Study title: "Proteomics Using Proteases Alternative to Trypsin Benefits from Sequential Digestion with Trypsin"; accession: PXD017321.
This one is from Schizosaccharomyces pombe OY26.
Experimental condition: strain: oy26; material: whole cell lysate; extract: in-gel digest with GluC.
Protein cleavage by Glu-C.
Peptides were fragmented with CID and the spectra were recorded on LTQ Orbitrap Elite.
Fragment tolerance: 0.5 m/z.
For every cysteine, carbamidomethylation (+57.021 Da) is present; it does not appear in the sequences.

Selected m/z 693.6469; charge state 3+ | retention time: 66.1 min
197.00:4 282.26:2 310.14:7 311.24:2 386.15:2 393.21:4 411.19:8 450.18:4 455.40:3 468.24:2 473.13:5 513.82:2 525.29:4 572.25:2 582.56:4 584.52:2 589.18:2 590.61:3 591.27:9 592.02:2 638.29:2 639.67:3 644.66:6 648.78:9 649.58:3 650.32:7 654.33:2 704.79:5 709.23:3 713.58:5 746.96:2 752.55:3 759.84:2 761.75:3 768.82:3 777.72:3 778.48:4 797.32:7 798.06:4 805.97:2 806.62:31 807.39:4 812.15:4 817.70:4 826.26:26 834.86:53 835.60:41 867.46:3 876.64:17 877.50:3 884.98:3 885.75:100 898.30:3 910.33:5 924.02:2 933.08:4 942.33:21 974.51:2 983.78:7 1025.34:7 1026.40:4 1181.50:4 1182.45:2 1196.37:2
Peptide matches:
1) [+26.0157]-IGITGGEEDGVDNSHVSHTE (85%)
2) something else (15%)
Modified residues: an acetaldehyde adduct on the N-terminus
Theoretical neutral mass: 2077.9189 Da
Precursor mass error: +0.0 ppm
Intensity explained: 67%
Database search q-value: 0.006
Protein: Fructose-bisphosphate aldolase (fba1, P36580)
Location: 174-193
Order not fixed by the main ion series: I1-G2, G10-V11, N13-S14, H18-E20
Assigned peaks: b2 197.00; b3 310.14; y3 386.15; b4-H2O 393.21; b4 411.19; b5-H2O 450.18; b5 468.24; y4 473.13; b6 525.29; y5 572.25; y11++ 591.27; y12++ 648.78; b7 654.33; y6 709.23; y14++ 777.72; y15++ 806.62; y16-NH3++ or y16-H2O++ 826.26; y16++ 834.86; y17-H2O++ or y17-NH3++ 876.64; y17++ 885.75; b9 898.30; y8 910.33; y18++ 942.33; y9 1025.34; y9 M+1 1026.40; y11 1181.50; y11 M+1 1182.45